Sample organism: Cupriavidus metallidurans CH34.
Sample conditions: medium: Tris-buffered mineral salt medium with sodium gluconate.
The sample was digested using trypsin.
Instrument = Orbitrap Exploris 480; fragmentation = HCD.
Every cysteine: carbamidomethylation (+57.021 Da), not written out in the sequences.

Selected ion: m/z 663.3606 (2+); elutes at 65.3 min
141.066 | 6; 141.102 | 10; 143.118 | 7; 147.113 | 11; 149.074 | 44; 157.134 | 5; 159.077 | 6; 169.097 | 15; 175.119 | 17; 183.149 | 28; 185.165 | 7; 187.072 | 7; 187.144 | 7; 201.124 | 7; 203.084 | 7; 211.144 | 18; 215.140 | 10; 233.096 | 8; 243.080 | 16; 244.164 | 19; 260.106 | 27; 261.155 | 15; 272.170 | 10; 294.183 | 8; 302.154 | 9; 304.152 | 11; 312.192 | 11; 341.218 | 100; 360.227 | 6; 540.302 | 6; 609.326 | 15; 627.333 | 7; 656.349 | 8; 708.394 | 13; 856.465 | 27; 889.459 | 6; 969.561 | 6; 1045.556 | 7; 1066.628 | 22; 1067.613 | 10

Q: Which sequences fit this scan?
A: MQPLTVESVPPK
Estimated probability: 0.99

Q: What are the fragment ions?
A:
147.113	y1
183.149	int(PL-28)
187.144	int(LT-28)
201.124	int(TV)
211.144	int(PL)
215.140	int(LT)
243.080	b2-17
244.164	y2
260.106	b2
294.183	int(VPP)
312.192	int(PLT)
341.218	y3
540.302	int(PLTVE)
627.333	int(PLTVES)
656.349	y6
856.465	y8
969.561	y9
1066.628	y10